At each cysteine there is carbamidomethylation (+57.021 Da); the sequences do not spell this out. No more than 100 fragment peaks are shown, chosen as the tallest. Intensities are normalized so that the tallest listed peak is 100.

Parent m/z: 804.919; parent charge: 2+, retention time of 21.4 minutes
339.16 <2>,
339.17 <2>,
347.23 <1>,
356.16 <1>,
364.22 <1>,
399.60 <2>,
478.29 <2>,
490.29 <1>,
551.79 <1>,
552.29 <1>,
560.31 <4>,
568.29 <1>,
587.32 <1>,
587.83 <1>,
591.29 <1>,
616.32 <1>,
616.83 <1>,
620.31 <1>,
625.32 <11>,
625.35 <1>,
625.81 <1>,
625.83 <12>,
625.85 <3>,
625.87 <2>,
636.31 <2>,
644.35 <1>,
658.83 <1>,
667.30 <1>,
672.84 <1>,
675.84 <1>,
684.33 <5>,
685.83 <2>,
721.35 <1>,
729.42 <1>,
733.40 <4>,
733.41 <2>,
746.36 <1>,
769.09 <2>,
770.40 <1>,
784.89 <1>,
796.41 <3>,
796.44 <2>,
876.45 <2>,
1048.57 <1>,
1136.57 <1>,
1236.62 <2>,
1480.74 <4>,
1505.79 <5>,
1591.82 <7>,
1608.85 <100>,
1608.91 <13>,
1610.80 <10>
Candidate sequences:
1) KIMTSTVDIKDDSR: 90%
Elemental formula: C66H117N19O25S
Cleavages seen: 7 of 13
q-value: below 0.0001
From protein: Alba DNA/RNA-binding protein (IRP5, Q9LP53)
Protein positions: 78-91
Peak identities:
m/z 620.31: y5
m/z 733.40: y6
m/z 568.29: y10²⁺
m/z 1236.62: y11
m/z 684.33: y12²⁺
m/z 1480.74: y13
m/z 876.45: b8
m/z 616.83: b11²⁺
m/z 644.35: b6-H2O
m/z 796.41: p-NH3²⁺
m/z 1608.85: p

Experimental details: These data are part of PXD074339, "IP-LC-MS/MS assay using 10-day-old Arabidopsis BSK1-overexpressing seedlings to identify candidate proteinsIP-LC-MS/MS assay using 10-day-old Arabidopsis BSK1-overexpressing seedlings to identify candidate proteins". Source species: Arabidopsis thaliana. The sample: material: seedlings; time: 10 days; extract: anti-GFP immunoprecipitation. Digested with trypsin. The fragmentation method was CID, and the measurements were made on timsTOF Pro.